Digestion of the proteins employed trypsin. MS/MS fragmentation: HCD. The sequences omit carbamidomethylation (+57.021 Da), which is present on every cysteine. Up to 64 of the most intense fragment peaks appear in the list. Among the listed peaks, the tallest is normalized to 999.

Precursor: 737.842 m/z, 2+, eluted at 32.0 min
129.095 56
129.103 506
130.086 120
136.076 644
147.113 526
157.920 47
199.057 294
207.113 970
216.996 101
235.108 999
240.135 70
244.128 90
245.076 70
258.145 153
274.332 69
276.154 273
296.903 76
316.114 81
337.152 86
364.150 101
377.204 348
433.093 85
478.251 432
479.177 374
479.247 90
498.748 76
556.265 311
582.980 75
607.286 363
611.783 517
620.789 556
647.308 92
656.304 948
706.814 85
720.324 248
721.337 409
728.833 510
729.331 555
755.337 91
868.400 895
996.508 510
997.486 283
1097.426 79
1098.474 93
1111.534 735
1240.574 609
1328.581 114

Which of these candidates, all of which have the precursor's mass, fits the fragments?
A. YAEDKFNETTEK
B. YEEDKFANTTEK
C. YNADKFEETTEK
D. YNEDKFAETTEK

Candidate A. The number of matched b and y ions is 19 for A, 7 for B, 9 for C and 9 for D.

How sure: very high
Interpreted peaks:
235.11: b2
207.11: a2
656.30: y11 2+
868.40: b7
1111.53: y9
136.08: immonium Y
1240.57: y10
620.79: y10 2+
729.33: precursor-NH3 2+
147.11: y1
611.78: y10-H2O 2+
996.51: y8
728.83: precursor-H2O 2+
129.10: y1-H2O
478.25: y4
721.34: y6
479.18: b4
607.29: y5
377.20: y3
556.27: y9 2+
276.15: y2
258.15: y2-H2O
130.09: y1-NH3
1328.58: b11
364.15: b3
1098.47: b9
647.31: y11-H2O 2+
244.13: int. DK
316.11: int. AED
498.75: y8 2+
245.08: int. ED